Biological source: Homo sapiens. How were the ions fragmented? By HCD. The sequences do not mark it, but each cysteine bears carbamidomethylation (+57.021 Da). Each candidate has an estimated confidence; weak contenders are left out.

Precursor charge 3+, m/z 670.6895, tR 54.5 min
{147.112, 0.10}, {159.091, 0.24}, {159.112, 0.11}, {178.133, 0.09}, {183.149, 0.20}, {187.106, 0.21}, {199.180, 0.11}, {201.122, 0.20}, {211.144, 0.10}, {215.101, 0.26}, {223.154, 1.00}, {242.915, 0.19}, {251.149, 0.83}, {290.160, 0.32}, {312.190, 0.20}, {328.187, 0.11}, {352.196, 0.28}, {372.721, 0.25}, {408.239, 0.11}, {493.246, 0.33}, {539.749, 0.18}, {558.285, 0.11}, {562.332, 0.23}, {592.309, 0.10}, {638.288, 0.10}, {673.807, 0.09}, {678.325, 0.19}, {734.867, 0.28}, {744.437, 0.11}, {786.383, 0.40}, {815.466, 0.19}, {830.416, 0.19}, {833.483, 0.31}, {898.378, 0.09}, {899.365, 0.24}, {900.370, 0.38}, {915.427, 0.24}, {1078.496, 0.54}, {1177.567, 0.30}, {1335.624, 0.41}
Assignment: HITPLLSAVYEGHVSCVK (99%)
Modified residues: only the fixed ones; Formula: C90H144N24O26S; Calculated monoisotopic mass: 2009.0404 Da; Mass error: +3.1 ppm; Bonds covered: 11 of 17; Protein match: Myotrophin (MTPN, P58546); Protein's organism: Homo sapiens; Precursor neutral mass: 2009.047 Da; Order not shown by the fragments: H1-I2, P4-L5, S7-A8, G12-H13, S15-V17
Peak annotations: y1 147.11, VS-CO internal 159.11, PL-CO internal 183.15, VS internal 187.11, LS internal 201.12, PL internal 211.14, a2 223.15, b2 251.15, ITP internal 312.19, b3 352.20, b7-H2O(2+) 372.72, b8-H2O(2+) 408.24, y4 493.25, y9(2+) 539.75, b5 562.33, y5 592.31, b7-H2O 744.44, y7 786.38, b8-H2O 815.47, b8 833.48, y8 915.43, y9 1078.50, y10 1177.57, y12 1335.62